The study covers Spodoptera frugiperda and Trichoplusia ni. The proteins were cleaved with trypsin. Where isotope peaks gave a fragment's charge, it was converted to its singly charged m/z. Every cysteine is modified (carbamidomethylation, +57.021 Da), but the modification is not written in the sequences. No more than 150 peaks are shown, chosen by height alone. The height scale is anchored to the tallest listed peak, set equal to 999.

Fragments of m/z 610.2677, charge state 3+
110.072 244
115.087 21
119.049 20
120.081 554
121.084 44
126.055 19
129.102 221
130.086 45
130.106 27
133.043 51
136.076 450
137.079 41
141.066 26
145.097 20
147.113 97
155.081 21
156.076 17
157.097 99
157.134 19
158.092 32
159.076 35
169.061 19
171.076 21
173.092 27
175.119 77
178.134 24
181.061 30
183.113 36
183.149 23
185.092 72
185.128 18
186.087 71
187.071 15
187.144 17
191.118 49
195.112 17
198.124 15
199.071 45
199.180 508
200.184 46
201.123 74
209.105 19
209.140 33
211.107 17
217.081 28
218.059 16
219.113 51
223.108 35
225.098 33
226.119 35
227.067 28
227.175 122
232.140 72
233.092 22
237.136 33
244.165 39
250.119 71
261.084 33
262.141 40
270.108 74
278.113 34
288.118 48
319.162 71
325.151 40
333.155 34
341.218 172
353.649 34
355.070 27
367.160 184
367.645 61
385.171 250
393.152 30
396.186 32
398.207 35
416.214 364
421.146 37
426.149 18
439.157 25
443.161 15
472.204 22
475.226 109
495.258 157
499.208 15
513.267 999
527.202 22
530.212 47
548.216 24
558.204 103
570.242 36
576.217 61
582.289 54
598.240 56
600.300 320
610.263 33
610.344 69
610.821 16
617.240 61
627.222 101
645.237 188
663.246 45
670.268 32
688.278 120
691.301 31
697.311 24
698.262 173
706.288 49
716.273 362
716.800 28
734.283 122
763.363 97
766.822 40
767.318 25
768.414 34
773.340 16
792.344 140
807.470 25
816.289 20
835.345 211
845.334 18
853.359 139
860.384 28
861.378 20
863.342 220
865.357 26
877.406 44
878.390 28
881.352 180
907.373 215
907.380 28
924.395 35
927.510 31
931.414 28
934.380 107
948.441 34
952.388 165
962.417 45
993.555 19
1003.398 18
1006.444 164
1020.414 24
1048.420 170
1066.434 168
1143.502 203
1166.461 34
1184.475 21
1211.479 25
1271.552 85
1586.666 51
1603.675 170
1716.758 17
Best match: EDGHHSAFANYSPPGDK [very high]
Modified residues: none
Elemental formula: C79H109N23O28
Matched intensity: 59%
Bond coverage: 13 of 16
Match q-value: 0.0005
Fragment matches: 513.267 [y5+] | 120.081 [Imm-F] | 136.076 [Imm-Y] | 416.214 [y4+] | 716.273 [b7-H2O+] | 600.300 [y6+] | 110.072 [Imm-H] | 129.102 [y1-H2O+] | 863.342 [b8-H2O+] | 645.237 [b6-H2O+] | 367.160 [int PPGD] | 881.352 [b8+] | 1048.420 [b10-H2O+] | 1066.434 [b10+] | 952.388 [b9+] | 495.258 [y5-H2O+] | 853.359 [a8+] | 734.283 [b7+] | 934.380 [b9-H2O+] | 558.204 [b5-H2O+] | 157.097 [int SP-CO] | 147.113 [y1+] | 763.363 [y7+] | 270.108 [int PGD] | 185.092 [int SP] | 186.087 [int AN] | 250.119 [int NY-CO] | 319.162 [y3+] | 367.645 [b7++] | 576.217 [b5+] | 582.289 [y6-H2O+] | 219.113 [int AF] | 706.288 [a7+] | 191.118 [int AF-CO] | 130.086 [y1-NH3+] | 663.246 [b6+] | 121.084 [Imm-F M+1] | 877.406 [y8+] | 137.079 [Imm-Y M+1] | 262.141 [y2+] | 421.146 [b4-H2O+] | 159.076 [int SA] | 398.207 [y4-H2O+] | 924.395 [a9+] | 278.113 [int NY] | 333.155 [int FAN] | 948.441 [y9+] | 225.098 [int HS] | 610.263 [prec+++] | 158.092 [int AN-CO] | 217.081 [a2+] | 227.067 [b2-H2O+] | 931.414 [y9-NH3+] | 860.384 [y8-NH3+] | 130.106 [y1-H2O+ M+1] | 141.066 [int SA-H2O] | 439.157 [b4+] | 1211.479 [b11-H2O+] | 155.081 [int PG] | 195.112 [int PP]